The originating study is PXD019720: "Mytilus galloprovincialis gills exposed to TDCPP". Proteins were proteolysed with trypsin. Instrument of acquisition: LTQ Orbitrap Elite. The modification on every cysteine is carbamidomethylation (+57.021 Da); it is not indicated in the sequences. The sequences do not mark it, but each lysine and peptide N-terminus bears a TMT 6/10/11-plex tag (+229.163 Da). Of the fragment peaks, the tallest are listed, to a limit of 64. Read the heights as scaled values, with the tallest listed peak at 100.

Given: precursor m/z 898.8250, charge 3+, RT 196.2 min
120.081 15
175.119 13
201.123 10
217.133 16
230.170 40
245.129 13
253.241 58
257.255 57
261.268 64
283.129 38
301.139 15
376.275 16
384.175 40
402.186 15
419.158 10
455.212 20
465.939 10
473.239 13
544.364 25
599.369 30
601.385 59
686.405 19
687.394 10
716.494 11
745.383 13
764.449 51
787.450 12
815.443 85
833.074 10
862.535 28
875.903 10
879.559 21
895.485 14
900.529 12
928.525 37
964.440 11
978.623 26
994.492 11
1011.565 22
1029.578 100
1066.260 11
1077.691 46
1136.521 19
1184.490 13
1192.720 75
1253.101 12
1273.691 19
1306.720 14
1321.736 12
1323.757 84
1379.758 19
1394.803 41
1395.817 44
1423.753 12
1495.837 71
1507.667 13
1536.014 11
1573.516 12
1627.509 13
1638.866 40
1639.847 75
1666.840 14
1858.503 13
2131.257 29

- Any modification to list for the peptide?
  None to report.

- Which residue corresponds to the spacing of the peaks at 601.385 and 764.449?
  The gap is 163.064, which matches tyrosine (Y), residue mass 163.063.

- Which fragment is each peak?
  m/z 120.08: imm(F)
m/z 230.17: whole tag
m/z 376.28: y1
m/z 473.24: internal-PFID
m/z 544.36: y3
m/z 599.37: b3
m/z 601.39: y4
m/z 686.41: b4
m/z 764.45: y5
m/z 787.45: a5
m/z 815.44: b5
m/z 895.49: y6
m/z 900.53: a6
m/z 928.53: b6
m/z 1011.57: b7-H2O
m/z 1029.58: b7
m/z 1273.69: b9

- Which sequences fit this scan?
  QQISEITPFIDGQLMYGPAK, 99%

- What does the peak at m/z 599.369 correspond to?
  What appears at m/z 599.369 is b3, namely the first 3 residues (QQI), charge 1+.